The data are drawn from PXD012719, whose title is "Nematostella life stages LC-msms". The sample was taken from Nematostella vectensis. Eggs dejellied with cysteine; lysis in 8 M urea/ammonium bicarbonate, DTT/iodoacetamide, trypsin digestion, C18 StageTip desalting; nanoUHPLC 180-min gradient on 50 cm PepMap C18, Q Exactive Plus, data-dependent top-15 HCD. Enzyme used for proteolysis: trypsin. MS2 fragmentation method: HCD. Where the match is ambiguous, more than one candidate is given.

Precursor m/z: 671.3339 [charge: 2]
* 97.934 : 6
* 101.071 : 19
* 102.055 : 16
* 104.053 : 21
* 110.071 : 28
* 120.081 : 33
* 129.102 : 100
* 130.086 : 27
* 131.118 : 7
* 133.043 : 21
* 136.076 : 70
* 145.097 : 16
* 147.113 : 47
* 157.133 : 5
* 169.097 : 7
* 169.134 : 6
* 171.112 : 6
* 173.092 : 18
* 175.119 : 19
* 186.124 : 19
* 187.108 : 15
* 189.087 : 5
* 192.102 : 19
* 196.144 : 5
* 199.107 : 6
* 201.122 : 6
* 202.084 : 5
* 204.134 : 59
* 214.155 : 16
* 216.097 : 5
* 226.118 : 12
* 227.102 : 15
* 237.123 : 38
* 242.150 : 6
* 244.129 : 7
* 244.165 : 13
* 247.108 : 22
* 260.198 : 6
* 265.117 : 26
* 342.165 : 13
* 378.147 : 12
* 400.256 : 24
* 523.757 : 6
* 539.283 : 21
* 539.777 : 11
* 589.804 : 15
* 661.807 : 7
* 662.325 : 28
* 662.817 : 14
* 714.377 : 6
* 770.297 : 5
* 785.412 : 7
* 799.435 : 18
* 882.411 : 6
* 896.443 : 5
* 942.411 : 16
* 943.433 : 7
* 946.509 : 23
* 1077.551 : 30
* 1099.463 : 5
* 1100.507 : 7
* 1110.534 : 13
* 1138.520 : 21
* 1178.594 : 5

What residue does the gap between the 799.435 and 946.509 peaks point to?
Gap 147.074: phenylalanine (F), residue mass 147.068.

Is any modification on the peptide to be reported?
No, nothing to report.

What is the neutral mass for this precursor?
In daltons, 1340.653, from (m/z − 1.00728) × 2.

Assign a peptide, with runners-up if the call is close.
1. YTMFNREPVGK | confident

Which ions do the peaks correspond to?
147.113 (y1) | 204.134 (y2) | 400.256 (y4) | 799.435 (y7) | 946.509 (y8) | 1077.551 (y9) | 539.283 (y9(2+)) | 1178.594 (y10) | 589.804 (y10(2+)) | 265.117 (b2) | 942.411 (b7) | 1138.520 (b9) | 129.102 (y1-H2O) | 130.086 (y1-NH3) | 186.124 (y2-H2O) | 187.108 (y2-NH3) | 247.108 (b2-H2O) | 378.147 (b3-H2O) | 237.123 (a2) | 1110.534 (a9) | 662.325 (precursor-H2O(2+)) | 662.817 (precursor-NH3(2+)) | 199.107 (int. EP-CO) | 227.102 (int. EP) | 102.055 (imm(E)) | 104.053 (imm(M)) | 120.081 (imm(F)) | 136.076 (imm(Y))

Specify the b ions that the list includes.
b2, b7 and b9.

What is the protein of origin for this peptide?
NADH dehydrogenase [ubiquinone] flavoprotein 2, mitochondrial (NEMVEDRAFT_v1g90754, A7RRK0), residues 96 to 106.

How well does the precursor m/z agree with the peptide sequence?
With a calculated m/z of 671.3346, the error comes to -1.1 ppm.